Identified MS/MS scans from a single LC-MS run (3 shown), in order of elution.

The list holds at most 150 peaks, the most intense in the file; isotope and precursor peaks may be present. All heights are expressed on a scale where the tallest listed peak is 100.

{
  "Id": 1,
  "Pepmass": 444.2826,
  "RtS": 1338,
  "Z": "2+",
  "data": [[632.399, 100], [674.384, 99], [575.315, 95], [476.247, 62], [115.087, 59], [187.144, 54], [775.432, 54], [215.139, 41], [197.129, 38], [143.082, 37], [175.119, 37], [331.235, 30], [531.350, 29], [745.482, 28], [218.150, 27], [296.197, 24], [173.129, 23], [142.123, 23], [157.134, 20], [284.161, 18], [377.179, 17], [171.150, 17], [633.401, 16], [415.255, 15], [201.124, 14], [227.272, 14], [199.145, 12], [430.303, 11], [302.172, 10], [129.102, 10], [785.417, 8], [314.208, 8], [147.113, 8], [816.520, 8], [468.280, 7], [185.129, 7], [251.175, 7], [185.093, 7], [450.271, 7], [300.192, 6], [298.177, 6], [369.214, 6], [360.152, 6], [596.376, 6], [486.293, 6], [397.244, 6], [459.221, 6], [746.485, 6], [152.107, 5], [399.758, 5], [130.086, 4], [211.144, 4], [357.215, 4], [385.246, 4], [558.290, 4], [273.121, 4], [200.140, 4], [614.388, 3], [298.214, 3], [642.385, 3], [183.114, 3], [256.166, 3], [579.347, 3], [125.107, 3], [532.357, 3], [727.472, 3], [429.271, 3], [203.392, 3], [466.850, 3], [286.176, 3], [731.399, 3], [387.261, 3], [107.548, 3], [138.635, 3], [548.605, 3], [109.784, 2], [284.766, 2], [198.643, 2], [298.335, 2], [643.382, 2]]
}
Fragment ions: 147.11: y1 +K; 218.15: y2 +A; 331.24: y3 +L; 430.30: y4 +V; 531.35: y5 +T; 632.40: y6 +T; 745.48: y7 +I; 816.52: y8 +A; 143.08: b2 +AA; 256.17: b3 +I; 357.22: b4 +T; 129.10: y1-H2O; 130.09: y1-NH3; 200.14: y2-H2O; 201.12: y2-NH3; 314.21: y3-NH3; 614.39: y6-H2O; 727.47: y7-H2O; 399.76: y8-H2O²⁺; 115.09: a2; 284.16: int(TTV-H2O); 286.18: int(AIT); 302.17: int(TTV); 385.25: int(TVLA); 415.26: int(ITTV); 532.36: y5 isotope; 633.40: y6 isotope; 746.49: y7 isotope
Interpretation: AAITTVLAK
Posterior probability: 99%
Mods: none
Elemental formula: C40H74N10O12
Share of listed intensity explained: 37%
Residues whose order the peaks leave open: none

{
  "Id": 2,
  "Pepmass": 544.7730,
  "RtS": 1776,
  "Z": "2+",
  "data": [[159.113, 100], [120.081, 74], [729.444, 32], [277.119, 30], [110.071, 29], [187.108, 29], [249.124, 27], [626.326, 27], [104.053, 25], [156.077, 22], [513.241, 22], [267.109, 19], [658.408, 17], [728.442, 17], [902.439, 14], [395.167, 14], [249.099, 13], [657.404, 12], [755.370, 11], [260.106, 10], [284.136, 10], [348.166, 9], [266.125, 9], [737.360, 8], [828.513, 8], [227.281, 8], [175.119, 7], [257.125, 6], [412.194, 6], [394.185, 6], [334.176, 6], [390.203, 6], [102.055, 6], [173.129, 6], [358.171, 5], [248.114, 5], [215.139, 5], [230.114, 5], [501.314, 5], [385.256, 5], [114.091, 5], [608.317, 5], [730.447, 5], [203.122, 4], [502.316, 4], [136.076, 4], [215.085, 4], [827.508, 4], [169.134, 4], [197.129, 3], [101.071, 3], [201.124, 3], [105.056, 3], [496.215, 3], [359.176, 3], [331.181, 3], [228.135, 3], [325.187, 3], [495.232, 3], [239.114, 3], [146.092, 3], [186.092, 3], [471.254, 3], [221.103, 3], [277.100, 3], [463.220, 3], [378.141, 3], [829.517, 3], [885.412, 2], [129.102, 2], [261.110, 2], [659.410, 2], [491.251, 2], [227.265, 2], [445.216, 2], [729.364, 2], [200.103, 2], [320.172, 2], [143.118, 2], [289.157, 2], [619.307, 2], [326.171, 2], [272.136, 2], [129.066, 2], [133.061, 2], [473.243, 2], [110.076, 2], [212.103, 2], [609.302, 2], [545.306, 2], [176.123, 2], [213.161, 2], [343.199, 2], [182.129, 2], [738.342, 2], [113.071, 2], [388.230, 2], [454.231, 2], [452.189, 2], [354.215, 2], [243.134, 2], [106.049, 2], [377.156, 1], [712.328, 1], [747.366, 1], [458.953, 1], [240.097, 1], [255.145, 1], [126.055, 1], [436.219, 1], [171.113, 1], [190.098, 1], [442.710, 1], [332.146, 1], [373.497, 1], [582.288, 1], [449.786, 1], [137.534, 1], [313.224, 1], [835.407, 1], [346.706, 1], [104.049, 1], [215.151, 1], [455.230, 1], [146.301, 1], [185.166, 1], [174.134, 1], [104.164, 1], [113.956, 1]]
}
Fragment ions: 156.08: y1 +H; 284.14: y2 +Q; 412.19: y3 +Q; 513.24: y4 +T; 257.13: y4²⁺; 626.33: y5 +L; 755.37: y6 +E; 902.44: y7 +F; 187.11: b2 +SV; 334.18: b3 +F; 463.22: b4 +E; 266.13: y2-H2O; 267.11: y2-NH3; 394.19: y3-H2O; 395.17: y3-NH3; 495.23: y4-H2O; 496.22: y4-NH3; 608.32: y5-H2O; 609.30: y5-NH3; 737.36: y6-H2O; 738.34: y6-NH3; 885.41: y7-NH3; 159.11: a2; 197.13: int(LT-H2O); 212.10: int(TQ-H2O); 215.14: int(LT); 230.11: int(TQ); 243.13: int(EL); 249.12: int(FE-CO); 277.12: int(FE); 325.19: int(LTQ-H2O); 343.20: int(LTQ); 358.17: int(TQQ); 390.20: int(FEL); 471.25: int(LTQQ); 491.25: int(FELT); 101.07: imm. Q; 102.06: imm. E; 110.07: imm. H; 120.08: imm. F
Interpretation: SVFELTQQH
Posterior probability: 99%
Mods: none
Elemental formula: C48H73N13O16
Share of listed intensity explained: 62%
Residues whose order the peaks leave open: S1-V2

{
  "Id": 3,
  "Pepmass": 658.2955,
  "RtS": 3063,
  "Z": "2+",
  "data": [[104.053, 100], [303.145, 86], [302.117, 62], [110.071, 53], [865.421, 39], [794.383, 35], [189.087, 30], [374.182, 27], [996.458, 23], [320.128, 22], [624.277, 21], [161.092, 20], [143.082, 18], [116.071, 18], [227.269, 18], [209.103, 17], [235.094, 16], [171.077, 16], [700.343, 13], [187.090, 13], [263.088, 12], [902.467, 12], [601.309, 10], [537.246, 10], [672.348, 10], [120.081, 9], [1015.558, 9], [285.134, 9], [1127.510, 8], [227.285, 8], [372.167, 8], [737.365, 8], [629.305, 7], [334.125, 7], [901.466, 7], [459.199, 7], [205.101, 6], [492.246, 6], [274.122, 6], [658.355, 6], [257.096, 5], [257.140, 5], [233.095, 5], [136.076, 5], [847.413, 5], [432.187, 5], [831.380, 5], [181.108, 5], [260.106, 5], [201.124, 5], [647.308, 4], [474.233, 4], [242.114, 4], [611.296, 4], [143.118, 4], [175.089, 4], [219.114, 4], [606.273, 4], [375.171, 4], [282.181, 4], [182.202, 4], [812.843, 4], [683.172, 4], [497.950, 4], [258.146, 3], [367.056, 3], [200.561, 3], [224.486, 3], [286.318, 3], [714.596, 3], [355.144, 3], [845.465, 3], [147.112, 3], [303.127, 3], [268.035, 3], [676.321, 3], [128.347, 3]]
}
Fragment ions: 303.15: y2 +HF; 374.18: y3 +A; 537.25: y4 +Y; 624.28: y5 +S; 737.37: y6 +L; 794.38: y7 +G; 865.42: y8 +A; 996.46: y9 +M; 1127.51: y10 +M; 189.09: b2 +ST; 320.13: b3 +M; 285.13: y2-H2O; 606.27: y5-H2O; 847.41: y8-H2O; 171.08: b2-H2O; 302.12: b3-H2O; 161.09: a2; 181.11: int(AH-CO); 201.12: int(LS); 205.10: int(TM-CO); 209.10: int(AH); 233.10: int(TM); 235.09: int(MM-CO); 258.15: int(GLS); 260.11: int(MAG); 263.09: int(MM); 334.13: int(MMA); 372.17: int(YAH); 459.20: int(SYAH); 104.05: imm. M; 110.07: imm. H; 120.08: imm. F; 136.08: imm. Y
Interpretation: STMMAGLSYAHF
Posterior probability: 99%
Mods: none
Elemental formula: C58H86N14O17S2
Share of listed intensity explained: 72%
Residues whose order the peaks leave open: S1-T2, H11-F12

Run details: The digesting enzyme was trypsin. How were the ions fragmented? By HCD.